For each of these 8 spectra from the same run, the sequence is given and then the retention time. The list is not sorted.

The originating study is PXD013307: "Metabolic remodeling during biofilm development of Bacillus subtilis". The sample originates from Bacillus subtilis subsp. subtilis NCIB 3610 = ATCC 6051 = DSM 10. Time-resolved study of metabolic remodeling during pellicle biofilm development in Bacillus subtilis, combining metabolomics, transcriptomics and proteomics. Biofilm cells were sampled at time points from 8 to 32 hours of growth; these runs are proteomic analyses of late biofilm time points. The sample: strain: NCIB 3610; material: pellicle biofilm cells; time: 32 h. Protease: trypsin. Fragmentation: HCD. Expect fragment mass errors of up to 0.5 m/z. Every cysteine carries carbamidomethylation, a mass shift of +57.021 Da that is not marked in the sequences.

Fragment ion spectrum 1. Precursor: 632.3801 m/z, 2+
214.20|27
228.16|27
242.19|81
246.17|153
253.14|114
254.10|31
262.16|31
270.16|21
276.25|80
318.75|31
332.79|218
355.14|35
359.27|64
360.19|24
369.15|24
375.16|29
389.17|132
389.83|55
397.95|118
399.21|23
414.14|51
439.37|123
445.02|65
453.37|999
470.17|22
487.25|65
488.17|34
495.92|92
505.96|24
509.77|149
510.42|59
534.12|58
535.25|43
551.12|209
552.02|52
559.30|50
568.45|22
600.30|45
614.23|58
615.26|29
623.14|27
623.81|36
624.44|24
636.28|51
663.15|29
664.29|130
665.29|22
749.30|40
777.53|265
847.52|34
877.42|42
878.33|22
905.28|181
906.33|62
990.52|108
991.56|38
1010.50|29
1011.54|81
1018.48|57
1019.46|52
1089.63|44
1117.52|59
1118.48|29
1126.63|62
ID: RQEHILQIVK (0.99)
Fragment ions: 228.16 [y2-H2O+] | 246.17 [y2+] | 332.79 [b5++] | 359.27 [y3+] | 389.17 [b6++] | 414.14 [b3+] | 453.37 [b7++] | 470.17 [y4-NH3+] | 487.25 [y4+] | 509.77 [b8++] | 534.12 [b4-NH3+] | 551.12 [b4+] | 552.02 [b4+ 13C] | 600.30 [y5+] | 664.29 [b5+] | 665.29 [b5+ 13C] | 777.53 [b6+] | 905.28 [b7+] | 906.33 [b7+ 13C] | 990.52 [a8+] | 1018.48 [b8+] | 1117.52 [b9+] | 1118.48 [b9+ 13C]
Elution time: 27.1 minutes

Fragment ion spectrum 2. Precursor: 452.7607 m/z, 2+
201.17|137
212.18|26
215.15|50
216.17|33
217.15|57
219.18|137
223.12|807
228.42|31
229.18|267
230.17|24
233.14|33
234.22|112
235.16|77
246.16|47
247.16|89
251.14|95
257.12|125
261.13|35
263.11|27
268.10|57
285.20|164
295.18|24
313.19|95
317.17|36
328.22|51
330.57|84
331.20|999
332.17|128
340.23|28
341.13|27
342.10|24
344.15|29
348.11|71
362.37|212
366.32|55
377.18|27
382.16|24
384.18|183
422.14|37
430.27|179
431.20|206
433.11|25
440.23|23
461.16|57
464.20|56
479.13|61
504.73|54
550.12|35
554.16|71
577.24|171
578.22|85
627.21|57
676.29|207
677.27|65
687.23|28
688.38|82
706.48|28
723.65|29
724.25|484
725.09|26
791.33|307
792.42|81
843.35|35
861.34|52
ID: IDVFVPSK (0.99)
Fragment ions: 201.17 [a2+] | 217.15 [y2-NH3+] | 229.18 [b2+] | 234.22 [y2+] | 313.19 [y3-H2O+] | 328.22 [b3+] | 331.20 [y3+] | 430.27 [y4+] | 577.24 [y5+] | 578.22 [y5+ 13C] | 676.29 [y6+] | 677.27 [y6+ 13C] | 791.33 [y7+] | 792.42 [y7+ 13C]
Elution time: 35.9 minutes

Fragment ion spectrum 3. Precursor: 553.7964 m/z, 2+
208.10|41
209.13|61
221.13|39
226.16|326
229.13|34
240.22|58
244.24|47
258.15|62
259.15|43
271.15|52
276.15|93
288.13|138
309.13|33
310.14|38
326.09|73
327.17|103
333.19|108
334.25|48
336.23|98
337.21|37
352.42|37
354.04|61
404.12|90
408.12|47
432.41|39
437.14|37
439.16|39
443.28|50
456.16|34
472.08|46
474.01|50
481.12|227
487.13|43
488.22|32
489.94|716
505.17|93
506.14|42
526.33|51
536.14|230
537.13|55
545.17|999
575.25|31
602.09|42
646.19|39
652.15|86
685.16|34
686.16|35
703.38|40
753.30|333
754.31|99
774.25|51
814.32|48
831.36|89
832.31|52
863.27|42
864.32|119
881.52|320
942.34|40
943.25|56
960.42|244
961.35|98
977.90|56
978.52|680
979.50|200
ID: KPQTFTAGEK (0.99)
Fragment ions: 208.10 [b2-H2O+] | 209.13 [b2-NH3+] | 226.16 [b2+] | 258.15 [y2-H2O+] | 276.15 [y2+] | 326.09 [a3+] | 333.19 [y3+] | 336.23 [b3-H2O+] | 404.12 [y4+] | 437.14 [b4-H2O+] | 487.13 [y5-H2O+] | 489.94 [y9++] | 505.17 [y5+] | 506.14 [y5+ 13C] | 545.17 [p-H2O++] | 652.15 [y6+] | 703.38 [b6+] | 753.30 [y7+] | 754.31 [y7+ 13C] | 814.32 [b8-NH3+] | 831.36 [b8+] | 832.31 [b8+ 13C] | 864.32 [y8-NH3+] | 881.52 [y8+] | 942.34 [b9-H2O+] | 960.42 [b9+] | 961.35 [b9+ 13C] | 978.52 [y9+] | 979.50 [y9+ 13C]
Elution time: 17.2 minutes

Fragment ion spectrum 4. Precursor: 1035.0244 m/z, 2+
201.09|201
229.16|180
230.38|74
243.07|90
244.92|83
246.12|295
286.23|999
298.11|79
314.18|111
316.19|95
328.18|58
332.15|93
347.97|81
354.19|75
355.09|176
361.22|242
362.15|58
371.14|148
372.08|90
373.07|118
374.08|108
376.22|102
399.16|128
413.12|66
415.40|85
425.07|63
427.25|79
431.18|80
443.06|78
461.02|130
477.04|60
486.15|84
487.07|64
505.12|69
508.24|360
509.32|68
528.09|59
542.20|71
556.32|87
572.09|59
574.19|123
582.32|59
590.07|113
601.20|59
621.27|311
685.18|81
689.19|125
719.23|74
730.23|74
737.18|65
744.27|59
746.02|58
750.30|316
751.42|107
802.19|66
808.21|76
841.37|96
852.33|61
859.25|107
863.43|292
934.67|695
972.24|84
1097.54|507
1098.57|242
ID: GIDLSDEELYALELFDVK (0.99)
Fragment ions: 229.16 [y2-NH3+] | 246.12 [y2+] | 286.23 [b3+] | 361.22 [y3+] | 362.15 [y3+ 13C] | 371.14 [a4+] | 399.16 [b4+] | 486.15 [b5+] | 508.24 [y4+] | 509.32 [y4+ 13C] | 601.20 [b6+] | 621.27 [y5+] | 730.23 [b7+] | 750.30 [y6+] | 751.42 [y6+ 13C] | 841.37 [b8-H2O+] | 859.25 [b8+] | 863.43 [y7+] | 934.67 [y8+] | 1097.54 [y9+] | 1098.57 [y9+ 13C]
Elution time: 68.1 minutes

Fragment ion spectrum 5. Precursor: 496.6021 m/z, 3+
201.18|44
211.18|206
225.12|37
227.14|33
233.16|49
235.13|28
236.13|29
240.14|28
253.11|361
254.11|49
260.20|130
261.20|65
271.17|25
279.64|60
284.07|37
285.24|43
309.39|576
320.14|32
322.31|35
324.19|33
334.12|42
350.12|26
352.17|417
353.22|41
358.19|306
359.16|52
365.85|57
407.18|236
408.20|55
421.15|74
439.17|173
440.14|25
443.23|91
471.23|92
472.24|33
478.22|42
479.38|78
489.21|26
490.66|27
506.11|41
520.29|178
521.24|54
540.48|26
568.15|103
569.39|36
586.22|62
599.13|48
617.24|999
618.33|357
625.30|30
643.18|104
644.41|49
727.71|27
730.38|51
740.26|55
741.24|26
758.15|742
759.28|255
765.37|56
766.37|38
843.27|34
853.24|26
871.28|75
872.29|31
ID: DHVSFGDLPLFLK (0.99)
Fragment ions: 211.18 [b4-H2O++] | 225.12 [a2+] | 253.11 [b2+] | 260.20 [y2+] | 309.39 [y5++] | 324.19 [a3+] | 334.12 [b3-H2O+] | 352.17 [b3+] | 353.22 [b3+ 13C] | 407.18 [y3+] | 408.20 [y3+ 13C] | 421.15 [b4-H2O+] | 439.17 [b4+] | 440.14 [b4+ 13C] | 443.23 [y8-NH3++ or y8-H2O++] | 520.29 [y4+] | 521.24 [y4+ 13C] | 568.15 [b5-H2O+] | 586.22 [b5+] | 617.24 [y5+] | 643.18 [b6+] | 730.38 [y6+] | 740.26 [b7-H2O+] | 741.24 [b7-H2O+ 13C] | 758.15 [b7+] | 759.28 [b7+ 13C] | 871.28 [b8+] | 872.29 [b8+ 13C]
Elution time: 56.7 minutes

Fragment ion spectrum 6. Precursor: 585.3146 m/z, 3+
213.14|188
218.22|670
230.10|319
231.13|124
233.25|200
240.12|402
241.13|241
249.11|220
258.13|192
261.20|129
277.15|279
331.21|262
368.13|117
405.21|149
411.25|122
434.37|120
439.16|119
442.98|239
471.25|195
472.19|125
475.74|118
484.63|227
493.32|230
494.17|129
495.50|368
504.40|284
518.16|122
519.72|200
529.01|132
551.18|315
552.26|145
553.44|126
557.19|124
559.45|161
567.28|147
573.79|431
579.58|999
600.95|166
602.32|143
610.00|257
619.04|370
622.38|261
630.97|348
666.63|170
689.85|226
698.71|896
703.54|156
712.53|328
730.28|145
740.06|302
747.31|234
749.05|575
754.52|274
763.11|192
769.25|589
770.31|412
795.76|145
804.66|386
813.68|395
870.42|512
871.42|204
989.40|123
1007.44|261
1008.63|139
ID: KEFITQHTAFGYLAK (0.99)
Fragment ions: 218.22 [y2+] | 230.10 [a2+] | 240.12 [b2-H2O+] | 258.13 [b2+] | 331.21 [y3+] | 405.21 [b3+] | 442.98 [b7++] | 493.32 [b8++] | 504.40 [y9++] | 518.16 [b4+] | 529.01 [b9++] | 551.18 [y5+] | 552.26 [y5+ 13C] | 579.58 [p-H2O+++] | 602.32 [b10++ or b5-NH3+] | 619.04 [y11++] | 630.97 [b11++] | 712.53 [b12++] | 730.28 [b6-NH3+] | 747.31 [b6+] | 749.05 [y13++] | 769.25 [y7+ or b13++] | 804.66 [b14++] | 813.68 [y14++] | 870.42 [y8+] | 871.42 [y8+ 13C] | 1007.44 [y9+] | 1008.63 [y9+ 13C]
Elution time: 35.7 minutes

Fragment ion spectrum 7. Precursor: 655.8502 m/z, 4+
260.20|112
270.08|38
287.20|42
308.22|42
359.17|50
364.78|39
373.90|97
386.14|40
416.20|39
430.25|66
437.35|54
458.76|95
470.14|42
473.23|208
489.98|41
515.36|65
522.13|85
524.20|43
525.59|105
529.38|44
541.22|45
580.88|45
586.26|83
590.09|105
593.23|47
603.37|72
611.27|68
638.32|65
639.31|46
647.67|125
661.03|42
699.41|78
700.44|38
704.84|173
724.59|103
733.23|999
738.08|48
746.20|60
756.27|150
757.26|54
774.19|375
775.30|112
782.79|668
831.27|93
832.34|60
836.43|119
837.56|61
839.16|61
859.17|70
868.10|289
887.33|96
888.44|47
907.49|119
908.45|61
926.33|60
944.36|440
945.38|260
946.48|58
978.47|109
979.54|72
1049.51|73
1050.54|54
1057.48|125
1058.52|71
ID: LGHESSYIGIVGNDEAAAHLLNVLK (0.99)
Fragment ions: 260.20 [y2+] | 308.22 [b3+] | 359.17 [y3+] | 473.23 [y4+] | 522.13 [y15+++] | 524.20 [b5+] | 586.26 [y5+] | 593.23 [b6-H2O+] | 611.27 [b6+] | 647.67 [y12++] | 699.41 [y6+] | 700.44 [y6+ 13C] | 704.84 [y13++] | 733.23 [y14++] | 756.27 [b7-H2O+] | 757.26 [b7-H2O+ 13C] | 774.19 [b7+] | 775.30 [b7+ 13C] | 782.79 [y15++] | 836.43 [y7+] | 837.56 [y7+ 13C] | 887.33 [b8+] | 888.44 [b8+ 13C] | 907.49 [y8+] | 908.45 [y8+ 13C] | 926.33 [b9-H2O+] | 944.36 [b9+] | 945.38 [b9+ 13C] | 978.47 [y9+] | 979.54 [y9+ 13C] | 1057.48 [b10+] | 1058.52 [b10+ 13C]
Elution time: 53.4 minutes

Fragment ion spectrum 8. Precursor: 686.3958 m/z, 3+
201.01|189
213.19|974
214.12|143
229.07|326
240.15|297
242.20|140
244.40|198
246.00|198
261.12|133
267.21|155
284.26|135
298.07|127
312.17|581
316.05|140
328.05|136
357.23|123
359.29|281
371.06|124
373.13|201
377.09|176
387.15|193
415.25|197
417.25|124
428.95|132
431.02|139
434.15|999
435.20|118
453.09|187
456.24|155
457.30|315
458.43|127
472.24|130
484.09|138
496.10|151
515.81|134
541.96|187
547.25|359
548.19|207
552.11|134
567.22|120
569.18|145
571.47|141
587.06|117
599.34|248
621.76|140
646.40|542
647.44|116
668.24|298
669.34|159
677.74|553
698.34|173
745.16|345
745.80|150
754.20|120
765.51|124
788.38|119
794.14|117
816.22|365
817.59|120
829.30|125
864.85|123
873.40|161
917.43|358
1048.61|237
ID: VLVPAAFPTLMTAVVLGMAR (0.99)
Fragment ions: 213.19 [b2+] | 229.07 [y2-NH3+] | 246.00 [y2+] | 284.26 [a3+] | 312.17 [b3+] | 377.09 [y3+] | 434.15 [y4+] | 435.20 [y4+ 13C] | 547.25 [y5+] | 646.40 [y6+] | 647.44 [y6+ 13C] | 698.34 [b7+] | 745.16 [y7+] | 754.20 [y14++] | 816.22 [y8+] | 873.40 [y17++] | 917.43 [y9+] | 1048.61 [y10+]
Elution time: 80.3 minutes